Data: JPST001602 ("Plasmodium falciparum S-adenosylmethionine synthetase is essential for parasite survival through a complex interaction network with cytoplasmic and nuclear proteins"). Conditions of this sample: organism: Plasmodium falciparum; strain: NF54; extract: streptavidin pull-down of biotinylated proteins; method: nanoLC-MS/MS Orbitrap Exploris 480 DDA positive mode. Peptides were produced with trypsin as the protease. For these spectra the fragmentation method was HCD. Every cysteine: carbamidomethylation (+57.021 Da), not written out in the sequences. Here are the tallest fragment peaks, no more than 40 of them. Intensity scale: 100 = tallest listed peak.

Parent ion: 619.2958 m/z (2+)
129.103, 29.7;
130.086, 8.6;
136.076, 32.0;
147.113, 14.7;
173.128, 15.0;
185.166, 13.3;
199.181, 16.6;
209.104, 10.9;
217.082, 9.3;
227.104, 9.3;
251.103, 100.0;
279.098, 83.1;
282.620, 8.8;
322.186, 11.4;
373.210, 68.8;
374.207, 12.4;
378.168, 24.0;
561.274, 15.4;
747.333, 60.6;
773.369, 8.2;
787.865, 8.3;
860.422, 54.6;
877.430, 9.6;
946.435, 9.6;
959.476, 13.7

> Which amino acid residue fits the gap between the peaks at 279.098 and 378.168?
Gap: 99.070 | Match: valine (V) | Residue mass: 99.068

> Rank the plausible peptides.
DYVLGEGMPEK
Confidence: 99%

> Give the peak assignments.
y1 147.113, y3 373.210, y5 561.274, y7 747.333, y8 860.422, y9 959.476, b2 279.098, b3 378.168, y1-H2O 129.103, y1-NH3 130.086, a2 251.103, PE internal 227.104, immonium Y 136.076

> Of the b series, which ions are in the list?
b2 and b3.

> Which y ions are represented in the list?
y1, y3, y5, y7, y8 and y9.